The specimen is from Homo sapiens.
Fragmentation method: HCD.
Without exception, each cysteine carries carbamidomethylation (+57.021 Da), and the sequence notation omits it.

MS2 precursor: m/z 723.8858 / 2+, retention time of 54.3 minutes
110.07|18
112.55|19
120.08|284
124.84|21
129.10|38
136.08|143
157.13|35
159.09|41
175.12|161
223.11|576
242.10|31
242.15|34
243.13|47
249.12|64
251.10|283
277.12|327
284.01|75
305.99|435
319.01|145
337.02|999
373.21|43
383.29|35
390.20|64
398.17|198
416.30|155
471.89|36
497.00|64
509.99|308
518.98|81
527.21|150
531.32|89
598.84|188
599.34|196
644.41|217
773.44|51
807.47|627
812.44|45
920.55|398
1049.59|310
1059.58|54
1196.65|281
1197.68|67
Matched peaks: 120.08 -> Imm-F; 136.08 -> Imm-Y; 175.12 -> y1; 223.11 -> a2; 243.13 -> int EI; 249.12 -> int FE-CO; 251.10 -> b2; 277.12 -> int FE; 390.20 -> int FEI; 398.17 -> b3; 416.30 -> y3; 527.21 -> b4; 531.32 -> y4; 598.84 -> y9^2; 599.34 -> y9^2 iso1; 644.41 -> y5; 807.47 -> y6; 920.55 -> y7; 1049.59 -> y8
Candidate sequences:
  SYFEIYLDKIR, 99%
Mods: none
Elemental formula: C69H103N15O19
Calculated mass: 1445.7555 Da
Mass error: +1.1 ppm
Backbone bonds with an ion: 8 of 10
Order not shown by the fragments: S1-Y2, K9-I10